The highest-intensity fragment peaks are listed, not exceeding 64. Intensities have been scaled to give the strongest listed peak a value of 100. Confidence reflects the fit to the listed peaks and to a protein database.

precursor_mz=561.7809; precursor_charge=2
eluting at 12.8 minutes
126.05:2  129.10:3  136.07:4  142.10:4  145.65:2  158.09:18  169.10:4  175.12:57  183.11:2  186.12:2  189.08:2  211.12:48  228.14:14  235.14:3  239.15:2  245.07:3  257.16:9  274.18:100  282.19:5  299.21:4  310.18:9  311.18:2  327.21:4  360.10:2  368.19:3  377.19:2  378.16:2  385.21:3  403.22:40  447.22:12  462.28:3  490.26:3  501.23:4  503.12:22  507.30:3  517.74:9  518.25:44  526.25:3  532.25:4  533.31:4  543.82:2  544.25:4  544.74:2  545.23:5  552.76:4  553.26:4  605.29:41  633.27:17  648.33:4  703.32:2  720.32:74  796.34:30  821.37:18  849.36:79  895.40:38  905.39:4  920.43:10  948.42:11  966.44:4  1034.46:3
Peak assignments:
ion	m/z
y2	274.18
b7	849.36
b6	720.32
y1	175.12
b2-NH3	211.12
y4	518.25
b5	605.29
y3	403.22
y7	895.40
y6	796.34
a7	821.37
y1-NH3	158.09
y5	633.27
b2	228.14
b8	948.42
a8	920.43
b3-NH3	310.18
y8-NH3(2+)	517.74
y2-NH3	257.16
precursor-NH3(2+)	553.26
imm(Y)	136.07
a3	299.21
b3	327.21
precursor-H2O(2+)	552.76
internal DE	245.07
y8(2+)	526.25
y3-H2O	385.21
internal VYD	378.16
internal DDE	360.10
Leading candidate: ARVYDDEVR [0.99]
Chemical formula: C47H75N15O17; Calculated mass: 1121.5465 Da; Backbone bonds with an ion: 8 of 8; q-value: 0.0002; Measured neutral mass: 1121.547 Da; Order not shown by the fragments: none

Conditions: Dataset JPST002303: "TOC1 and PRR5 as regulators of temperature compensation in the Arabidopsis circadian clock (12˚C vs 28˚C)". Sample organism: Arabidopsis thaliana. The protease here was trypsin. Fragment spectra were generated by HCD and measured on Orbitrap Exploris 480.